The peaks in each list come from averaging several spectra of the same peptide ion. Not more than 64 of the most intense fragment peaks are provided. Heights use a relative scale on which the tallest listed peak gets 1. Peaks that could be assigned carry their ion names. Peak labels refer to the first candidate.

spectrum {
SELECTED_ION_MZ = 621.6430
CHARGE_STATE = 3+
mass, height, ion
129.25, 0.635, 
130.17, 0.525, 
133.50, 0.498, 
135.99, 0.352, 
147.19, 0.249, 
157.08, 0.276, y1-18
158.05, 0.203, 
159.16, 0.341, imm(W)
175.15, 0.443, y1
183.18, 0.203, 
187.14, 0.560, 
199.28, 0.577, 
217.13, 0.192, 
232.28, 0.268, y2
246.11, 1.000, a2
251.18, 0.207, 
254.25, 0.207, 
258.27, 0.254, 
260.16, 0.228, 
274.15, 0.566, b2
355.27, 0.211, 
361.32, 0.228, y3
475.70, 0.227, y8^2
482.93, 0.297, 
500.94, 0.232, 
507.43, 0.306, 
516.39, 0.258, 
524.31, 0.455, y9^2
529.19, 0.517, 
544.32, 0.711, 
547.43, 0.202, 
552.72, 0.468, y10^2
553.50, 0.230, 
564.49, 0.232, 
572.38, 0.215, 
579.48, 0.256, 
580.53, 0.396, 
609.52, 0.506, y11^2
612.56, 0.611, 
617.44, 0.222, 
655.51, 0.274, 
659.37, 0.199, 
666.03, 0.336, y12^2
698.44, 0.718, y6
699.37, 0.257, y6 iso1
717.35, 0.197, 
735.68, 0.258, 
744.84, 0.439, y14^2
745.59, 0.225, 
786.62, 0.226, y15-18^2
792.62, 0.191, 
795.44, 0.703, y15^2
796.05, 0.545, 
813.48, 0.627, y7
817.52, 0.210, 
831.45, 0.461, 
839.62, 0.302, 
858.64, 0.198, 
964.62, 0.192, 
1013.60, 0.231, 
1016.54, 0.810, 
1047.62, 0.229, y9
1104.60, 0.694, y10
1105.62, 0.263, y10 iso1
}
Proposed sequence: SWTGTIIGPHN[Deamidated]TVHEGR - near certain
Elemental formula: C81H123N25O26
Backbone bonds with an ion: 12 of 16

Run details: In terms of species, the sample is from Zea mays. Fragmentation = HCD. The fragment scans are low resolution (about ±0.5 m/z).